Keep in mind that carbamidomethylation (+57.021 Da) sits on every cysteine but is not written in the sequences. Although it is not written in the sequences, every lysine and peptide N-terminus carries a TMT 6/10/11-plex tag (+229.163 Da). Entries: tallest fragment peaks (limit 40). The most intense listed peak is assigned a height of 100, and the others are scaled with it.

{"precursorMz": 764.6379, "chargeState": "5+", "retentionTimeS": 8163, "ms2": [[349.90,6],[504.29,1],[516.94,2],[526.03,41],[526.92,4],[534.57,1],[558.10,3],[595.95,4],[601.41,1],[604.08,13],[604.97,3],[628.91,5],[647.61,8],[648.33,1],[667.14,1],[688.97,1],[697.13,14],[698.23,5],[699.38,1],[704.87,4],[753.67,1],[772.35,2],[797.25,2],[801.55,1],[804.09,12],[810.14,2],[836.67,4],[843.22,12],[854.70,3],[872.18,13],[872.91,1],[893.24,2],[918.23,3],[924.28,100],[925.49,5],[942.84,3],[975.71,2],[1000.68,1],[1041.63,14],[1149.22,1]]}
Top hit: KTPESFLGPNAALVDLDSLVSRPGPTPPGAK [99%]
Theoretical neutral mass: 3818.1551 Da; Precursor mass error: -0.5 ppm; Bond coverage: 9 of 30; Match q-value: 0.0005; Precursor neutral mass: 3818.153 Da
Peak labels:
mz,ion
924.28,b22^3
526.03,y9^2
697.13,y12^2
1041.63,b26^3
604.08,y10^2
647.61,y11^2
349.90,y5^2
836.67,b12^2
854.70,y15^2
942.84,b14^2
797.25,y14^2

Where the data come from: The sample is from Homo sapiens. The sample was digested using trypsin. For these measurements the instrument was Orbitrap Fusion Lumos and fragmentation was done by CID. Low-resolution MS/MS; allow 0.5 m/z on fragment masses.